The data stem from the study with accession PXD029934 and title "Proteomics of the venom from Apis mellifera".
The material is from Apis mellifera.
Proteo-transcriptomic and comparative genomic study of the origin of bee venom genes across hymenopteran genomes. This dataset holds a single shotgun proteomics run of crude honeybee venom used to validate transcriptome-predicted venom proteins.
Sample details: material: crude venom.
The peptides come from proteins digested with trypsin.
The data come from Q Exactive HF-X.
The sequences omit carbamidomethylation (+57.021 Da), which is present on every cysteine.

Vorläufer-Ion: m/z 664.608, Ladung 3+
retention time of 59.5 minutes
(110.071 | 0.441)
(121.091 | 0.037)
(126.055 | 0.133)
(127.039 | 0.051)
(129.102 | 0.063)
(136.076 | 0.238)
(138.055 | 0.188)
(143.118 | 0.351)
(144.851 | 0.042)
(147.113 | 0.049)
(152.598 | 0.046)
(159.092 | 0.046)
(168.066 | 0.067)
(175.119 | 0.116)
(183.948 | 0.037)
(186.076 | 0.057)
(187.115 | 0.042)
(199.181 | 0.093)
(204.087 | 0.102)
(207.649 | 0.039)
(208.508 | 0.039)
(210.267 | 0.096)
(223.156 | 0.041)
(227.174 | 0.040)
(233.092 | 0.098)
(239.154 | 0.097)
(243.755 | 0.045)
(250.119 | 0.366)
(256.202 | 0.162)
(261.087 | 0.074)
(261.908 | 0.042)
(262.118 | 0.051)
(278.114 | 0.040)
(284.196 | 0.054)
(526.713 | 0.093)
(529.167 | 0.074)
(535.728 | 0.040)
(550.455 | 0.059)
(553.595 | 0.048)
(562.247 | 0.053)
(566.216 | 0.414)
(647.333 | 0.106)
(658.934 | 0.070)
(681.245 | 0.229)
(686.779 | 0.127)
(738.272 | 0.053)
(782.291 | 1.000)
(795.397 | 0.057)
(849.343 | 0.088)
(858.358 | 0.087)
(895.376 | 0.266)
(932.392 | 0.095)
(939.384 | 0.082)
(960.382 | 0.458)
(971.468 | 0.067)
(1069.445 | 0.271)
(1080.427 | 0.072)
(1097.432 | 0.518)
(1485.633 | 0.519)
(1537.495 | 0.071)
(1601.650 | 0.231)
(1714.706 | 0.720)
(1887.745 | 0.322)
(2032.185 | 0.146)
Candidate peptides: {"NYNDLGFNHITDACCR plus a sodium ion in place of a proton (+21.982 Da), site not determined": 0.90}
Protein's organism: Apis mellifera
Precursor neutral mass: 1990.802 Da
Peak identities: 782.291 y6, 1714.706 y14, 1097.432 b9, 960.382 b8, 110.071 H immonium, 566.216 y4, 250.119 a2, 1069.445 a9, 895.376 y7, 136.076 Y immonium, 681.245 y5, 175.119 y1, 932.392 a8, 849.343 y14-NH3²⁺, 939.384 y15²⁺, 529.167 b4, 261.087 b2-NH3, 658.934 parent-NH3³⁺, 262.118 internal FN, 278.114 b2